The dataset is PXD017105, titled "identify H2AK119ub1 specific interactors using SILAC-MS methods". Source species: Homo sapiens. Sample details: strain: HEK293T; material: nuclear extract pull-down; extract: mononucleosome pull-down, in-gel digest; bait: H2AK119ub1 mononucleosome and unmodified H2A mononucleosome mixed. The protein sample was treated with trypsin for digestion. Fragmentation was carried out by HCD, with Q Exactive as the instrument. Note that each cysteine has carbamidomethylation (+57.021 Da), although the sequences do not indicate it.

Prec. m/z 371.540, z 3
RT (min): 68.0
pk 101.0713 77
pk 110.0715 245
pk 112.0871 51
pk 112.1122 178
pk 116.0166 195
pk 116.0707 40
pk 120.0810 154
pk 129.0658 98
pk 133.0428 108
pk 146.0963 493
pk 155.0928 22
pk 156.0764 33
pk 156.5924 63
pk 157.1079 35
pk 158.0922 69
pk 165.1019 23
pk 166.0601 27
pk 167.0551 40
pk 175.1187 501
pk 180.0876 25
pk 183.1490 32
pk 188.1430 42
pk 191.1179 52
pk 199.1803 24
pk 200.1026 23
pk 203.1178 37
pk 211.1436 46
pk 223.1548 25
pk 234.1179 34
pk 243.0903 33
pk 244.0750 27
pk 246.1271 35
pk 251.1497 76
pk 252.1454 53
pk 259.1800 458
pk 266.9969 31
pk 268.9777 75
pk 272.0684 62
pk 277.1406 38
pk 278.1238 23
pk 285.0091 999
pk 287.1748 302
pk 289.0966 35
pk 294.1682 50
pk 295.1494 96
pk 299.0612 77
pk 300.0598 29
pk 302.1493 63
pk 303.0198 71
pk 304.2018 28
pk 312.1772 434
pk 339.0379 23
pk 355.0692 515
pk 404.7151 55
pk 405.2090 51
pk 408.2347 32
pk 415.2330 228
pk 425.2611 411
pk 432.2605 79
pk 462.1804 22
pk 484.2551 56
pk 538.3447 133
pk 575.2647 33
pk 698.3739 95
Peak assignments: 175.1187: y1 | 312.1772: y2 | 156.5924: y2^2+ | 425.2611: y3 | 538.3447: y4 | 698.3739: y5 | 287.1748: b2 | 415.2330: b3 | 575.2647: b4 | 157.1079: y1-18 | 158.0922: y1-17 | 294.1682: y2-18 | 295.1494: y2-17 | 408.2347: y3-17 | 405.2090: y6-17^2+ | 112.1122: a1 | 259.1800: a2 | 223.1548: int. LH-28 | 251.1497: int. LH | 289.0966: int. QC | 101.0713: imm Q | 110.0715: imm H | 112.0871: imm R-17 | 120.0810: imm F | 133.0428: imm C(cam)
Best candidate: (+26.02)-LFQCLLHR - strong
Backbone bonds with an ion: 6 of 7
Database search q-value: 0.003
Protein match: X-ray repair cross-complementing protein 5 (XRCC5, P13010)
Location: 490-497
Precursor neutral mass: 1111.598 Da
Order not fixed by the main ion series: L1-F2